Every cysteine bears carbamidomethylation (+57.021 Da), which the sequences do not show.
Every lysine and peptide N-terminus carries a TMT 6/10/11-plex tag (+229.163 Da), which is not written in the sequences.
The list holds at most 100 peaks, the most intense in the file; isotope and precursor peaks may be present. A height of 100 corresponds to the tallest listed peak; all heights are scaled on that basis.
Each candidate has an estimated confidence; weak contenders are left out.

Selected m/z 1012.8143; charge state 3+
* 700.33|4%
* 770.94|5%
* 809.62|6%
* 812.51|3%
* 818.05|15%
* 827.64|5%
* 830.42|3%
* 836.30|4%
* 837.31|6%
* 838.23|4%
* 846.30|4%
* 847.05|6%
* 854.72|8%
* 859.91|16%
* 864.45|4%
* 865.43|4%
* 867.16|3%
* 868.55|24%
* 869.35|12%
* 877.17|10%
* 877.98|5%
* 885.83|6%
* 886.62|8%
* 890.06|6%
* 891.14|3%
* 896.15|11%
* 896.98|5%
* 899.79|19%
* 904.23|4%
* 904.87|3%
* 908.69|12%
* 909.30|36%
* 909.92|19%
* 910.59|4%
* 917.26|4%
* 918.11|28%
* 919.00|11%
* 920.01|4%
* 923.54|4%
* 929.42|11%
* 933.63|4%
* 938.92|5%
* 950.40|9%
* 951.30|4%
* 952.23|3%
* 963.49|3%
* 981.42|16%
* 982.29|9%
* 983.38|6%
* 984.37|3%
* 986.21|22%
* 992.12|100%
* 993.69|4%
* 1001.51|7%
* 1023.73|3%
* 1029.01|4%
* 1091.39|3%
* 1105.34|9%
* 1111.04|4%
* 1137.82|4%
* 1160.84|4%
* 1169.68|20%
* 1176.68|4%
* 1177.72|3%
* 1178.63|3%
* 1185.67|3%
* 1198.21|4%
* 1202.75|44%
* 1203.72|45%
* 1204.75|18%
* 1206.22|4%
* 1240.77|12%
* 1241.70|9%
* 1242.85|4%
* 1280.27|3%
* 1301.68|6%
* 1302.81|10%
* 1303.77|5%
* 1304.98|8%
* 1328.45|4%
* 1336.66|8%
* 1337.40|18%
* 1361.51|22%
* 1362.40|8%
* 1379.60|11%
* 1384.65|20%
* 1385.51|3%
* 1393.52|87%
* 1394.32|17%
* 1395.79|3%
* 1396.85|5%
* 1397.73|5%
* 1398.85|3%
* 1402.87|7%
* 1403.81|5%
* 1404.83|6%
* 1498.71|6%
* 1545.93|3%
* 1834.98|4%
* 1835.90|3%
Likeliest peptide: TTGM[+15.9949]VMDSGDGVTHTVPIYEGYNLPH 40%; else TTGMVM[+15.9949]DSGDGVTHTVPIYEGYNLPH 35%; else another sequence or form 25%
Too few site-determining ions to place the modification firmly.
Neutral mass: 3035.421 Da
Fragment annotation (first sequence):
| m/z | ion |
|---|---|
| 992.12 | y8+ |
| 1202.75 | y10+ |
| 909.30 | b16-H2O++ |
| 918.11 | b16++ |
| 868.55 | b15++ |
| 981.42 | b7+ |
| 818.05 | b14++ |
| 1240.77 | b10+ |
| 982.29 | b7+ 13C |
| 1241.70 | b10+ 13C |
| 1402.87 | y12+ |
| 1301.68 | y11+ |
| 1403.81 | y12+ 13C |
| 700.33 | y6+ |
| 1834.98 | b16+ |
| 1835.90 | b16+ 13C |
| 963.49 | b7-H2O+ |

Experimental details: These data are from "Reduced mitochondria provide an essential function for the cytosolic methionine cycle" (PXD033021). The sample was taken from Paratrimastix pyriformis. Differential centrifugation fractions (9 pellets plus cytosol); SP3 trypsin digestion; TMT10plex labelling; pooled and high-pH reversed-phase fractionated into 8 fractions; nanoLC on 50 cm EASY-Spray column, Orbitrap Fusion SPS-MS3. Sample conditions: material: cells; tmt channels: differential centrifugation subcellular fractions (LOPIT). Cleaved with trypsin. Fragment spectra were generated by CID and measured on Orbitrap Fusion. The fragment scans are low resolution (about ±0.5 m/z).